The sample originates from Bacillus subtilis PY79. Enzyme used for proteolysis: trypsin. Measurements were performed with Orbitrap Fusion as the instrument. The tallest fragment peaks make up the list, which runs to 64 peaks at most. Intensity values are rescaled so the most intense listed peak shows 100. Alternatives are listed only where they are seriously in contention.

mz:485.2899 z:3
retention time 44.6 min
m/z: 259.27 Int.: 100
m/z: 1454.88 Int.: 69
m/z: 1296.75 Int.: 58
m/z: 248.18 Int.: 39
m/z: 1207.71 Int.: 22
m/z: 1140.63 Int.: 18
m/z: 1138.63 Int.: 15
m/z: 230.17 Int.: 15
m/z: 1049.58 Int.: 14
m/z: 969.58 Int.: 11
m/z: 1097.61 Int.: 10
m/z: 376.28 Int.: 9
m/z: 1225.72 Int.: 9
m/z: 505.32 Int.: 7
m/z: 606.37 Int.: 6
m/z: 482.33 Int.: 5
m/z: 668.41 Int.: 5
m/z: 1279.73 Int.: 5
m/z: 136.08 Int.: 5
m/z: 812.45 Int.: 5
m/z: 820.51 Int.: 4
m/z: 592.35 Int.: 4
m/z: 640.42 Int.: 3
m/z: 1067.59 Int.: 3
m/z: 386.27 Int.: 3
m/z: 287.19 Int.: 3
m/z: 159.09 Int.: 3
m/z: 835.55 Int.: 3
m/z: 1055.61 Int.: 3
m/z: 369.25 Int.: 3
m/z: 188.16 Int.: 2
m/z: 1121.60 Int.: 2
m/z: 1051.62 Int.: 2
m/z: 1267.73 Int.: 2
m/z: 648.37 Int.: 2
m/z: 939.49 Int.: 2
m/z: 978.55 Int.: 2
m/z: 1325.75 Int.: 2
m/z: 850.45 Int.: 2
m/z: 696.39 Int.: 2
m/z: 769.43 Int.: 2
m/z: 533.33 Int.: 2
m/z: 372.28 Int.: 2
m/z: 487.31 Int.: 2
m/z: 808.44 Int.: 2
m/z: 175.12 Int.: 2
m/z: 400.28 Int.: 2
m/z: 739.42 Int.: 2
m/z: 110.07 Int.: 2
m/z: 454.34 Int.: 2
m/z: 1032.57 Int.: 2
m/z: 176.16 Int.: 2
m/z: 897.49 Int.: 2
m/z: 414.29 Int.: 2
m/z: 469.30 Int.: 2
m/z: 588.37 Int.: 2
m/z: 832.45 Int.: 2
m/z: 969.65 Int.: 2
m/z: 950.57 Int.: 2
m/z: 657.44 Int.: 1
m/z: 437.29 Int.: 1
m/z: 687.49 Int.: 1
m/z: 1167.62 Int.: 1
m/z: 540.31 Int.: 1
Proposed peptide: [+229.1629]-RIWYTEK[+229.1629], probability 90%
Formula: C63[13C]8H110N14[15N]2O16
Calculated monoisotopic mass: 1452.8495 Da
Precursor error: -1.1 ppm
Explained intensity: 12%
From protein: Surfactin synthase subunit 1 (srfAA, P27206)
Taxon: Bacillus subtilis
Order not shown by the fragments: I2-W3
Peak annotations:
m/z: 259.27 Int.: 100 [?]
m/z: 1454.88 Int.: 69 [?]
m/z: 1296.75 Int.: 58 [?]
m/z: 248.18 Int.: 39 [?]
m/z: 1207.71 Int.: 22 [?]
m/z: 1140.63 Int.: 18 [?]
m/z: 1138.63 Int.: 15 [?]
m/z: 230.17 Int.: 15 [whole tag]
m/z: 1049.58 Int.: 14 [?]
m/z: 969.58 Int.: 11 [?]
m/z: 1097.61 Int.: 10 [?]
m/z: 376.28 Int.: 9 [y(1)]
m/z: 1225.72 Int.: 9 [?]
m/z: 505.32 Int.: 7 [y(2)]
m/z: 606.37 Int.: 6 [y(3)]
m/z: 482.33 Int.: 5 [b(2)-NH3]
m/z: 668.41 Int.: 5 [b(3)-NH3]
m/z: 1279.73 Int.: 5 [?]
m/z: 136.08 Int.: 5 [Imm-Y]
m/z: 812.45 Int.: 5 [?]
m/z: 820.51 Int.: 4 [?]
m/z: 592.35 Int.: 4 [?]
m/z: 640.42 Int.: 3 [?]
m/z: 1067.59 Int.: 3 [?]
m/z: 386.27 Int.: 3 [b(1)]
m/z: 287.19 Int.: 3 [?]
m/z: 159.09 Int.: 3 [Imm-W]
m/z: 835.55 Int.: 3 [?]
m/z: 1055.61 Int.: 3 [?]
m/z: 369.25 Int.: 3 [?]
m/z: 188.16 Int.: 2 [?]
m/z: 1121.60 Int.: 2 [?]
m/z: 1051.62 Int.: 2 [?]
m/z: 1267.73 Int.: 2 [?]
m/z: 648.37 Int.: 2 [?]
m/z: 939.49 Int.: 2 [?]
m/z: 978.55 Int.: 2 [?]
m/z: 1325.75 Int.: 2 [?]
m/z: 850.45 Int.: 2 [?]
m/z: 696.39 Int.: 2 [?]
m/z: 769.43 Int.: 2 [y(4)]
m/z: 533.33 Int.: 2 [?]
m/z: 372.28 Int.: 2 [?]
m/z: 487.31 Int.: 2 [y(2)-H2O]
m/z: 808.44 Int.: 2 [?]
m/z: 175.12 Int.: 2 [?]
m/z: 400.28 Int.: 2 [?]
m/z: 739.42 Int.: 2 [?]
m/z: 110.07 Int.: 2 [?]
m/z: 454.34 Int.: 2 [?]
m/z: 1032.57 Int.: 2 [?]
m/z: 176.16 Int.: 2 [?]
m/z: 897.49 Int.: 2 [?]
m/z: 414.29 Int.: 2 [?]
m/z: 469.30 Int.: 2 [?]
m/z: 588.37 Int.: 2 [?]
m/z: 832.45 Int.: 2 [?]
m/z: 969.65 Int.: 2 [?]
m/z: 950.57 Int.: 2 [?]
m/z: 657.44 Int.: 1 [a(3)]
m/z: 437.29 Int.: 1 [?]
m/z: 687.49 Int.: 1 [?]
m/z: 1167.62 Int.: 1 [?]
m/z: 540.31 Int.: 1 [?]